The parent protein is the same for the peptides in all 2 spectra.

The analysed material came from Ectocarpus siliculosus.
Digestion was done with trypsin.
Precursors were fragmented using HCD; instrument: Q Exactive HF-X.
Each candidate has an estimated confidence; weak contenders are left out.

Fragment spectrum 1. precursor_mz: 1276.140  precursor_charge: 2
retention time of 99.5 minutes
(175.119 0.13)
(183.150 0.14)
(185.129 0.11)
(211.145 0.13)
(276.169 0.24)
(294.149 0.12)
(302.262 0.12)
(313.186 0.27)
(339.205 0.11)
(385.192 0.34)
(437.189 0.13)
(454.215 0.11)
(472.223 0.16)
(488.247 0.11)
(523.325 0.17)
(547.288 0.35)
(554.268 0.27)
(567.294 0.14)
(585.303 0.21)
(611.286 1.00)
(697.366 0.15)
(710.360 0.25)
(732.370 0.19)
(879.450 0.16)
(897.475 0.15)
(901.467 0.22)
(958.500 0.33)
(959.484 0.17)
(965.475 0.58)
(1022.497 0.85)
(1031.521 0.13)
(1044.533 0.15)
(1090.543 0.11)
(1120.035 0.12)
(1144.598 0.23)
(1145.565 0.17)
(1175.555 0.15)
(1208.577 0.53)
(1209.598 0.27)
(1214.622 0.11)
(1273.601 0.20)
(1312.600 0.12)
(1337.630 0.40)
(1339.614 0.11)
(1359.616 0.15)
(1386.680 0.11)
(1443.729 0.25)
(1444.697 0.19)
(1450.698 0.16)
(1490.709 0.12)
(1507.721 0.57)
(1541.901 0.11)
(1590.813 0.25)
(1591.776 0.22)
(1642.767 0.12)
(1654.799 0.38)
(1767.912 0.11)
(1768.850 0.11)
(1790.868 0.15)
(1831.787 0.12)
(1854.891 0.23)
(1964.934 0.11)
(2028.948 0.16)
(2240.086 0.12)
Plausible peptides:
* LAQPLC(pam)SLFGLEWGPGTVGPYM(ox)K: 0.90
Fragment assignments:
  183.150 int(PL-28)
  185.129 b2
  211.145 int(PL)
  294.149 y2
  313.186 b3
  339.205 int(QPL)
  385.192 int(PLC(pam))
  472.223 int(PLC(pam)S)
  523.325 b5
  547.288 y5-64
  554.268 y4
  585.303 int(PLC(pam)SL)
  611.286 y5
  697.366 b6
  710.360 y6
  732.370 int(PLC(pam)SLF)
  897.475 b8
  958.500 y10-64
  965.475 y9
  1022.497 y10
  1120.035 y20^2
  1175.555 y21-17^2
  1208.577 y11
  1337.630 y12
  1443.729 y14-64
  1450.698 y13
  1490.709 y14-17
  1507.721 y14
  1654.799 y15
  1767.912 y16
  1854.891 y17
  2028.948 y18
  2240.086 b21-18

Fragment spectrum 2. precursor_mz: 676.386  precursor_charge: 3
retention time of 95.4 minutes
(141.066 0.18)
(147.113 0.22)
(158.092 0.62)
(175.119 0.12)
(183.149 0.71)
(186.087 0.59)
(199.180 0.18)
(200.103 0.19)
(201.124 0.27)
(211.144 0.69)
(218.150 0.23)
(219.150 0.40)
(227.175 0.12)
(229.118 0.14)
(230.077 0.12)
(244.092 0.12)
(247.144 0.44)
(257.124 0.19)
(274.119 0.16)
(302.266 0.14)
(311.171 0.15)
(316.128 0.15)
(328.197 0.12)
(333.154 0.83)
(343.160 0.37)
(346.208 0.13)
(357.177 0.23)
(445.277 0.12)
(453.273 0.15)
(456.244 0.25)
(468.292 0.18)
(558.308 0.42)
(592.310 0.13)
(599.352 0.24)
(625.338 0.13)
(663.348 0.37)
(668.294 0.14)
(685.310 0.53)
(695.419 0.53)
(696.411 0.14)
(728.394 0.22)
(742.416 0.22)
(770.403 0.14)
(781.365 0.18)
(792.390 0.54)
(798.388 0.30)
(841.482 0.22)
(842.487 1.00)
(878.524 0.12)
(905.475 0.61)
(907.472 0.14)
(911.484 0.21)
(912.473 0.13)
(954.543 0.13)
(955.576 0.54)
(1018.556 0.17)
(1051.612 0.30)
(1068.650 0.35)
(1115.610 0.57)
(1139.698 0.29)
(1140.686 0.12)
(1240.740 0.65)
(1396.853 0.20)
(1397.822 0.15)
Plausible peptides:
* NAFVAQGVTALLFGGLHLAK: 0.99
Fragment assignments:
  147.113 y1
  158.092 a2
  186.087 b2
  201.124 y2-17
  218.150 y2
  257.124 int(AQG)
  316.128 b3-17
  333.154 b3
  468.292 y4
  695.419 y7
  842.487 y8
  955.576 y9
  1068.650 y10
  1139.698 y11
  1240.740 y12

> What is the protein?
Uncharacterized protein (Esi_0010_0114, D8LC15).

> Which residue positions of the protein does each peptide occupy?
NAFVAQGVTALLFGGLHLAK (150-169), LAQPLCSLFGLEWGPGTVGPYMK (177-199).

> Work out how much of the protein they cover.
The covered part amounts to 43 of 275 residues (16%).